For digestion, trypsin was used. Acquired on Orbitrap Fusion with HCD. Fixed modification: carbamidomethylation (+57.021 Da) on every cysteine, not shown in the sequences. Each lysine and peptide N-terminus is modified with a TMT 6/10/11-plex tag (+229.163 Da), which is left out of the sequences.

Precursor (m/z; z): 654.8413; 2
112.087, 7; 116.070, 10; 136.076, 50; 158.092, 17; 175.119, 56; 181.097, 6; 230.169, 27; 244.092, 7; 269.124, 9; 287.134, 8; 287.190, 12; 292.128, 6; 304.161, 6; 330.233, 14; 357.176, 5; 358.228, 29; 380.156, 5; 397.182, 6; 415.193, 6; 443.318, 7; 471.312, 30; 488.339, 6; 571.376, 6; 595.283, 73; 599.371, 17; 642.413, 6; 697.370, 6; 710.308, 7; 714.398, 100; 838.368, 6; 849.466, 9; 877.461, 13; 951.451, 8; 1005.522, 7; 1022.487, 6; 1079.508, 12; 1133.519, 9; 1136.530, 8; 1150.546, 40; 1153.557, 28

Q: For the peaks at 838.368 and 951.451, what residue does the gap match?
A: Gap 113.083: leucine or isoleucine (L/I), residue mass 113.084.

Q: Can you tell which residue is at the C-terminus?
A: Residue: arginine (R).

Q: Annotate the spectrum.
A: 175.119 (y1), 304.161 (y2), 595.283 (y4), 710.308 (y5), 838.368 (y6), 951.451 (y7), 1022.487 (y8), 287.190 (b1), 358.228 (b2), 471.312 (b3), 599.371 (b4), 714.398 (b5), 877.461 (b6), 1005.522 (b7), 158.092 (y1-NH3), 287.134 (y2-NH3), 415.193 (y3-NH3), 697.370 (b5-NH3), 330.233 (a2), 443.318 (a3), 571.376 (a4), 849.466 (a6), 244.092 (int(QD)), 292.128 (int(YQ)), 357.176 (int(LQD)), 112.087 (immonium R-NH3), 136.076 (immonium Y), 230.169 (tag ion)

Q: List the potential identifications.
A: GALQDYQER
Estimated confidence: 0.99

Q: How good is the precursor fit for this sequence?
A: Theoretical m/z = 654.8409, thus error = +0.6 ppm.

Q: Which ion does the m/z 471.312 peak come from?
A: m/z: 471.312 | Ion: b3 | Description: the first 3 residues (GAL), charge 1+

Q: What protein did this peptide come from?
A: Myosin heavy chain, muscle (Mhc, P05661), residues 895 to 903 (shared; other genes: 2).